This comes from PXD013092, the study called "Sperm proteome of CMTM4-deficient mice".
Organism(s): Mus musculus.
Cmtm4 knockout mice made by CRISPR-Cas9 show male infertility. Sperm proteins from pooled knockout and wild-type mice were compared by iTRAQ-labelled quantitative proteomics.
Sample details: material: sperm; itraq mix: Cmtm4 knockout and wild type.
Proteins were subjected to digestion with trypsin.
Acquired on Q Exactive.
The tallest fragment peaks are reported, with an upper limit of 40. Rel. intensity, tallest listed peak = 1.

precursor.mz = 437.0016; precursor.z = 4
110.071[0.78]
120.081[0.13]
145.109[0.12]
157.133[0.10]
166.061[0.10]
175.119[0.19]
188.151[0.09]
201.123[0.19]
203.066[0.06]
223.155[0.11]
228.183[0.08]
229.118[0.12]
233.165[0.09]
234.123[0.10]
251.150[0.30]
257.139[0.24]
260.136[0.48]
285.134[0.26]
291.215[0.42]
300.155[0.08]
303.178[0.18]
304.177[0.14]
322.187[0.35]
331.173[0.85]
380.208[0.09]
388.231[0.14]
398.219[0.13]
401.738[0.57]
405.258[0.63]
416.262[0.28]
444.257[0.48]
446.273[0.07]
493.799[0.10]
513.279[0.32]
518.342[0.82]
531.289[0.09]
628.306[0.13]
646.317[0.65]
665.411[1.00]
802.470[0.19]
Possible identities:
- (+144.10)-DALSDLALHFLNK(+144.10) [high]
Modified residues: an iTRAQ 4-plex tag on the N-terminus and an iTRAQ 4-plex tag on K13; Elemental formula: C74[13C]6H129N19[15N]2O22; Theoretical neutral mass: 1743.9763 Da; Mass error: +0.6 ppm; Backbone bonds with an ion: 11 of 12; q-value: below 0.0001; Protein match: T-complex protein 1 subunit delta (Cct4, P80315); Residues: 307-319; Observed mass: 1743.977 Da; Residues whose order the peaks leave open: A7-L8
Peak identities: 665.411 is y4, 331.173 is b2, 518.342 is y3, 110.071 is immonium H, 646.317 is b5, 405.258 is y2, 401.738 is y5(2+), 260.136 is b1, 444.257 is b3, 291.215 is y1, 322.187 is internal ALH, 513.279 is b4-H2O, 251.150 is internal LH, 416.262 is a3, 285.134 is internal HF, 257.139 is internal HF-CO, 201.123 is internal LS, 802.470 is y5, 303.178 is a2, 388.231 is y2-NH3, 628.306 is b5-H2O, 398.219 is internal LHF, 120.081 is immonium F, 145.109 is whole tag, 229.118 is internal DL, 223.155 is internal LH-CO, 493.799 is y7(2+), 531.289 is b4, 300.155 is internal DLA, 203.066 is internal SD